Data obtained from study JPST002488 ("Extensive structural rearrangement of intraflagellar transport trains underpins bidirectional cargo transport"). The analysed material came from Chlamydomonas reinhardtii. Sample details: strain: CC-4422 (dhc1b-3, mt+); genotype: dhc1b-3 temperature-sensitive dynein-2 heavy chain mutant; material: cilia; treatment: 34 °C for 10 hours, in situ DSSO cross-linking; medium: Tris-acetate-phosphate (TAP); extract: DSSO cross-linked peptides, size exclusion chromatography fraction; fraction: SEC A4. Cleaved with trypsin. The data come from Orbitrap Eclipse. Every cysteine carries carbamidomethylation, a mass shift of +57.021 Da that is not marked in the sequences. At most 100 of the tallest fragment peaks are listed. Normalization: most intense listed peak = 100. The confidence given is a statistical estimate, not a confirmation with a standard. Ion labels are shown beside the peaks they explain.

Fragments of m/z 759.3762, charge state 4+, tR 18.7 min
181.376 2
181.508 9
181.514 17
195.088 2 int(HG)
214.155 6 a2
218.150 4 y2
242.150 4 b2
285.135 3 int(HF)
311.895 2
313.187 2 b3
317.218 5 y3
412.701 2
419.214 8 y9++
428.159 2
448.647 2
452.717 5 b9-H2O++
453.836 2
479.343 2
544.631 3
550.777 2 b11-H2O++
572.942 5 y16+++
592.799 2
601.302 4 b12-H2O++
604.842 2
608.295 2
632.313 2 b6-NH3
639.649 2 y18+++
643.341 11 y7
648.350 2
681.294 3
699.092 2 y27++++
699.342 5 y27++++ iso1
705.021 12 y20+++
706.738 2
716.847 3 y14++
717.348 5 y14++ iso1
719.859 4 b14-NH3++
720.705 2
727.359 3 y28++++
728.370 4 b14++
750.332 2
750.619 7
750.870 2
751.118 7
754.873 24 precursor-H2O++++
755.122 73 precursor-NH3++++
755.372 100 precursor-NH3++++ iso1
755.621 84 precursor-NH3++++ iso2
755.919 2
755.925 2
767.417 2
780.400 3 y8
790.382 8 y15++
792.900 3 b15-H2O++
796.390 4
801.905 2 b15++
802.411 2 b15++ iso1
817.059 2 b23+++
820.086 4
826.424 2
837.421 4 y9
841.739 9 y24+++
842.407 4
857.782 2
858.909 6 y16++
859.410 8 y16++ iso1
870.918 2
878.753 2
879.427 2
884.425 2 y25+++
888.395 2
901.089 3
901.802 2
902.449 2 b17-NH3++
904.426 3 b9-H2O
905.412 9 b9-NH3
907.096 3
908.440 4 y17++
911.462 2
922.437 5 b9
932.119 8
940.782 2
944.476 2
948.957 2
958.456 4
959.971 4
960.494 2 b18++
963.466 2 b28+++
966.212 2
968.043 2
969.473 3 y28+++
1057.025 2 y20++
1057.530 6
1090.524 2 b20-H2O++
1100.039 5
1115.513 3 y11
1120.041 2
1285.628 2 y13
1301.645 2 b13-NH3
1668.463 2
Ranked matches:
  QLAAQHGTDPVTVHFFAVYDGHGGPDVAK - 0.99
Monoisotopic mass: 3033.4733 Da
Share of listed intensity explained: 76%
Bonds covered: 20 of 28
Taxon: Chlamydomonas reinhardtii